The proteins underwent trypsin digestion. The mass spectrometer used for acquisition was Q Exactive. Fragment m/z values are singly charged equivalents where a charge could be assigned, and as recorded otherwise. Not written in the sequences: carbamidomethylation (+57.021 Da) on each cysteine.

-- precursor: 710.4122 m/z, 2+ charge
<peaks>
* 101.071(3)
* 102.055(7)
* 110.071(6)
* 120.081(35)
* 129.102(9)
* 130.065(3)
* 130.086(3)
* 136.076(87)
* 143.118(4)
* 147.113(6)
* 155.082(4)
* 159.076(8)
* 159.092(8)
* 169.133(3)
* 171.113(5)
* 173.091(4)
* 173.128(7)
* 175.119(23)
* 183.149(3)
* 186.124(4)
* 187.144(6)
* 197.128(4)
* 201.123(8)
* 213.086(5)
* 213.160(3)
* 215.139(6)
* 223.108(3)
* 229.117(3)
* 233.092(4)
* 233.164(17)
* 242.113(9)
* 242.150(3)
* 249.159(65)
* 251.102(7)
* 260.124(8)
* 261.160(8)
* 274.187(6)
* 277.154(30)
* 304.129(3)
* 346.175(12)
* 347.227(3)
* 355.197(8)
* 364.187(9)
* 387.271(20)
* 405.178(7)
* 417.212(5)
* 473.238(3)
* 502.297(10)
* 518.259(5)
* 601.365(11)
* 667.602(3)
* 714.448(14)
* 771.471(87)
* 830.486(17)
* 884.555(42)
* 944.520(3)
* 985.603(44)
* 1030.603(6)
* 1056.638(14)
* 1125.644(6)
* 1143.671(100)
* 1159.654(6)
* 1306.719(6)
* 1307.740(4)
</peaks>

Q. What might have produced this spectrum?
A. IYSATLGLVDIVR, 0.99

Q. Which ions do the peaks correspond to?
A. 175.119 is y_1 | 274.187 is y_2 | 387.271 is y_3 | 502.297 is y_4 | 601.365 is y_5 | 714.448 is y_6 | 771.471 is y_7 | 884.555 is y_8 | 985.603 is y_9 | 1056.638 is y_10 | 1143.671 is y_11 | 277.154 is b_2 | 364.187 is b_3 | 346.175 is b_3-H2O | 417.212 is b_4-H2O | 518.259 is b_5-H2O | 249.159 is a_2 | 143.118 is int. LG-CO | 155.082 is int. AT-H2O | 159.076 is int. SA | 171.113 is int. LG | 173.091 is int. AT | 187.144 is int. TL-CO | 197.128 is int. TL-H2O | 201.123 is int. DI-CO | 213.160 is int. LV | 215.139 is int. TL | 223.108 is int. YS-CO | 229.117 is int. DI | 233.092 is int. YS-H2O | 242.113 is int. SAT-H2O | 251.102 is int. YS | 260.124 is int. SAT | 136.076 is immonium Y

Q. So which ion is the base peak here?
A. Peak m/z 1143.671 -> y_11: the last 11 residues (SATLGLVDIVR), charge 1+.

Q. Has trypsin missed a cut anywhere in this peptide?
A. Zero missed sites.